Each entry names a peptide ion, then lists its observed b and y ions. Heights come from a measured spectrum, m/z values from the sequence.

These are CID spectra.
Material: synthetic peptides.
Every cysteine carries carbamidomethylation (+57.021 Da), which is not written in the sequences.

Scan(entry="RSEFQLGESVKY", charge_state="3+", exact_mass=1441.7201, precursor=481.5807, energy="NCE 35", peaks={182.081: (31, "y1"), 187.095: (2, "b3++"), 310.176: (14, "y2"), 313.163: (1, "y5++"), 324.659: (17, "b5++"), 341.674: (5, "y6++"), 373.183: (13, "b3"), 381.201: (43, "b6++"), 398.216: (15, "y7++"), 409.245: (22, "y3"), 462.245: (3, "y8++"), 474.233: (14, "b8++"), 496.277: (16, "y4"), 517.749: (14, "b9++"), 520.251: (9, "b4"), 535.779: (10, "y9++"), 567.283: (15, "b10++"), 600.301: (1, "y10++"), 625.319: (13, "y5"), 631.330: (100, "b11++"), 648.310: (34, "b5"), 682.341: (44, "y6"), 761.394: (9, "b6"), 795.425: (13, "y7"), 818.416: (1, "b7"), 947.458: (1, "b8"), 1133.559: (13, "b10")})

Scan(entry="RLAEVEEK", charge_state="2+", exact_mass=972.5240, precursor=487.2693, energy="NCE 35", peaks={147.113: (4, "y1"), 276.155: (32, "y2"), 341.230: (2, "b3"), 405.198: (3, "y3"), 409.219: (1, "y7++"), 414.217: (1, "b7++"), 470.272: (28, "b4"), 504.266: (12, "y4"), 569.341: (15, "b5"), 698.383: (100, "b6"), 704.346: (1, "y6"), 817.430: (3, "y7"), 827.426: (34, "b7")})

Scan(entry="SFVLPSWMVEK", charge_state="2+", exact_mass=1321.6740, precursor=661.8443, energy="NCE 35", peaks={235.108: (17, "b2"), 276.155: (1, "y2"), 334.176: (39, "b3"), 438.718: (6, "y7++"), 447.260: (24, "b4"), 495.260: (4, "y8++"), 506.264: (2, "y4"), 544.313: (3, "b5"), 692.344: (1, "y5"), 779.376: (2, "y6"), 876.428: (100, "y7"), 989.512: (26, "y8"), 1047.533: (2, "b9"), 1088.581: (16, "y9"), 1176.576: (1, "b10")})

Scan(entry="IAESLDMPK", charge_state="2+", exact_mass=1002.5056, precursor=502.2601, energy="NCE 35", peaks={185.128: (26, "b2"), 244.166: (11, "y2"), 314.171: (9, "b3"), 375.206: (11, "y3"), 401.203: (8, "b4"), 410.199: (4, "y7++"), 445.718: (4, "y8++"), 490.233: (16, "y4"), 514.287: (3, "b5"), 603.317: (8, "y5"), 629.314: (8, "b6"), 690.349: (29, "y6"), 760.355: (9, "b7"), 819.392: (100, "y7"), 857.407: (2, "b8"), 890.429: (22, "y8")})

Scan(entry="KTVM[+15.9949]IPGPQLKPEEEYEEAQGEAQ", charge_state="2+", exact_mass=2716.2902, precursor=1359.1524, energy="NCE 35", peaks={476.254: (2, "b4"), 532.236: (6, "y5"), 589.338: (18, "b5"), 603.273: (7, "y6"), 732.316: (4, "y7"), 743.412: (4, "b7"), 847.445: (2, "b15++"), 861.358: (4, "y8"), 968.523: (4, "b9"), 993.498: (4, "b17++"), 1024.422: (5, "y9"), 1058.019: (2, "b18++"), 1064.987: (6, "y19++"), 1081.607: (15, "b10"), 1093.538: (11, "b19++"), 1121.529: (4, "y20++"), 1153.464: (5, "y10"), 1157.567: (49, "b20++"), 1186.078: (5, "b21++"), 1195.047: (2, "y21++"), 1209.702: (50, "b11"), 1244.581: (4, "y22++"), 1250.599: (63, "b22++"), 1282.507: (2, "y11"), 1286.118: (100, "b23++"), 1295.105: (4, "y23++"), 1435.798: (6, "b13"), 1508.602: (37, "y13"), 1564.840: (6, "b14"), 1636.697: (10, "y14"), 1693.883: (7, "b15"), 1749.781: (4, "y15"), 1856.946: (5, "b16"), 1974.893: (5, "y17"), 1985.989: (7, "b17")})

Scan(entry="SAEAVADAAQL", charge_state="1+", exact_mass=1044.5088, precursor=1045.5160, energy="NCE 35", peaks={359.156: (1, "b4"), 458.225: (5, "b5"), 517.262: (2, "y5"), 529.262: (7, "b6"), 588.299: (7, "y6"), 644.289: (13, "b7"), 687.367: (13, "y7"), 715.326: (43, "b8"), 758.404: (6, "y8"), 786.363: (100, "b9"), 887.447: (3, "y9"), 914.421: (64, "b10")})